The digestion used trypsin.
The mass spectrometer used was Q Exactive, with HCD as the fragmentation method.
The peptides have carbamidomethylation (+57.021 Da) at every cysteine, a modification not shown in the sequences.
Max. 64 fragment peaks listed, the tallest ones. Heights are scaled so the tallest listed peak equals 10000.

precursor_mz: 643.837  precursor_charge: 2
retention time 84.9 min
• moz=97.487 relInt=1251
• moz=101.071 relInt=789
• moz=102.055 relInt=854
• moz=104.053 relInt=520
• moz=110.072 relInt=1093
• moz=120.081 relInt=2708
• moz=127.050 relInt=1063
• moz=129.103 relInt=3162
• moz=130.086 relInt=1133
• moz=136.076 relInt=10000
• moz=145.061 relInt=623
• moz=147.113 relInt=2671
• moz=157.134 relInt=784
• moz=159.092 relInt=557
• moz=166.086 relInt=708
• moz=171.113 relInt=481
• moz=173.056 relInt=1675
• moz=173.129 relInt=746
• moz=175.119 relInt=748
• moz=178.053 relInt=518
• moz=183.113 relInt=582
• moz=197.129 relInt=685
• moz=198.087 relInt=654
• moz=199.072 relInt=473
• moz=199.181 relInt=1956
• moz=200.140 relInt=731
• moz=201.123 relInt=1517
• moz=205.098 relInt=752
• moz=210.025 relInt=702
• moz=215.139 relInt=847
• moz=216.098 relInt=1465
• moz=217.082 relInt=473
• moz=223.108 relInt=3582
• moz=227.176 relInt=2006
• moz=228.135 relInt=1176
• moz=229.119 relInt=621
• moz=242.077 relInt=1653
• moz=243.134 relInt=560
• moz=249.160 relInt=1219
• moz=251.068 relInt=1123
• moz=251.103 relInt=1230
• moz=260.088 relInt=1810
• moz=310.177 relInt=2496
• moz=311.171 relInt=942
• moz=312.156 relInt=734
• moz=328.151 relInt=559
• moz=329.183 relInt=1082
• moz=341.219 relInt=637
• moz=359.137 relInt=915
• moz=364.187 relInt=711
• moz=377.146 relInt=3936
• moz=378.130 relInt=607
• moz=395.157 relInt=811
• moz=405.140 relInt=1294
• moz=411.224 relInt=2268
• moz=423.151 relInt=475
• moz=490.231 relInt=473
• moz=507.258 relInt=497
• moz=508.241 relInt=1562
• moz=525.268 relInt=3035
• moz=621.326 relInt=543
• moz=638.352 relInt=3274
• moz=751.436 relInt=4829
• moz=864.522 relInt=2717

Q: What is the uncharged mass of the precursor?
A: Taking the proton mass 1.00728 off the m/z and then multiplying by 2 gives 1285.659 Da.

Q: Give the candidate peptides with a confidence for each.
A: GDSYIILNTYK, probability 0.99

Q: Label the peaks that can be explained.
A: 129.103 y1-18, 130.086 y1-17, 136.076 immonium Y, 145.061 a2, 147.113 y1, 173.056 b2, 198.087 internal NT-18, 199.181 internal II-28, 200.140 internal LN-28, 216.098 internal NT, 223.108 internal SY-28, 227.176 internal II, 228.135 internal LN, 242.077 b3-18, 251.103 internal SY, 260.088 b3, 310.177 y2, 311.171 internal LNT-18, 329.183 internal LNT, 341.219 internal ILN, 364.187 internal SYI, 395.157 a4, 405.140 b4-18, 411.224 y3, 423.151 b4, 507.258 y4-18, 508.241 y4-17, 525.268 y4, 621.326 y5-17, 638.352 y5, 751.436 y6, 864.522 y7

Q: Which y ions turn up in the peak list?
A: y1, y2, y3, y4, y5, y6 and y7.